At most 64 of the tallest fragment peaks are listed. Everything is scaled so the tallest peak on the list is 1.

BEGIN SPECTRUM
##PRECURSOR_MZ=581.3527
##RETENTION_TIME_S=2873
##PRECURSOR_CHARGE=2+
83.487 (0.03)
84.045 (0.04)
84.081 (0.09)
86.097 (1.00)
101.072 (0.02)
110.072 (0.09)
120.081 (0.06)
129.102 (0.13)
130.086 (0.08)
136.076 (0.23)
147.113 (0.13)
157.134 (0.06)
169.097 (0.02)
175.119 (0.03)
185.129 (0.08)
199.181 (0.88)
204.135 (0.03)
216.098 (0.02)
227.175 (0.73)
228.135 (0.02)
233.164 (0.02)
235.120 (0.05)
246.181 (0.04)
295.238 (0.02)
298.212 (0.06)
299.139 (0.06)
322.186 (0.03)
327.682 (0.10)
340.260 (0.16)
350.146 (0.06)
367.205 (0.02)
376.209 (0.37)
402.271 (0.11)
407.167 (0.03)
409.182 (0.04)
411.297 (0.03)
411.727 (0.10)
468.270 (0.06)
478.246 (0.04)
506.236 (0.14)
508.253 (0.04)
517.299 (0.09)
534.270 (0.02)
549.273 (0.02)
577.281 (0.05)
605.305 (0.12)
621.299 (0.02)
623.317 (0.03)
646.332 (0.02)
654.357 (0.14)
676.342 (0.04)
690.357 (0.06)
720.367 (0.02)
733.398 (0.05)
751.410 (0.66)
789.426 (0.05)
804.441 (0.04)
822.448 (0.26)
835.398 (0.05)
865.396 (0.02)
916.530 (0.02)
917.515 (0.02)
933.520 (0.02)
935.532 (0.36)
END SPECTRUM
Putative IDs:
* LIIAPHDGVVK, probability 99%
Chemical formula: C54H92N14O14
Error: -0.8 ppm
Backbone bonds with an ion: 8 of 10
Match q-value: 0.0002
Source protein: Uncharacterized protein (PBR_0907, D8DVA7)
Position in protein: 154-164
Organism: Segatella baroniae
Precursor neutral mass: 1160.691 Da
Ions assigned: 147.113 [y(1)] | 246.181 [y(2)] | 402.271 [y(4)] | 517.299 [y(5)] | 654.357 [y(6)] | 327.682 [y(6)++] | 751.410 [y(7)] | 376.209 [y(7)++] | 822.448 [y(8)] | 411.727 [y(8)++] | 935.532 [y(9)] | 468.270 [y(9)++] | 227.175 [b(2)] | 340.260 [b(3)] | 411.297 [b(4)] | 916.530 [b(9)] | 129.102 [y(1)-H2O] | 130.086 [y(1)-NH3] | 733.398 [y(7)-H2O] | 367.205 [y(7)-H2O++] | 804.441 [y(8)-H2O] | 917.515 [y(9)-H2O] | 199.181 [a(2)] | 157.134 [int IA-CO] | 169.097 [int AP] | 185.129 [int IA] | 235.120 [int PH] | 298.212 [int IIA] | 350.146 [int PHD] | 407.167 [int PHDG] | 409.182 [int HDGV] | 506.236 [int PHDGV] | 605.305 [int PHDGVV] | 84.081 [K-NH3 immonium] | 86.097 [L/I immonium] | 110.072 [H immonium]

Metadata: The analysed material came from Segatella baroniae B14. Prevotella bryantii B14 was grown anaerobically with or without monensin (ethanol vehicle control) and sampled over 72 h for label-free proteomics. The design compares monensin-treated and control cultures across time points, with triplicate cultures. Sample conditions: strain: B14; material: cells; medium: M2-B. Proteolytic enzyme: trypsin. Instrument used: Q Exactive HF. Fragmentation used: HCD.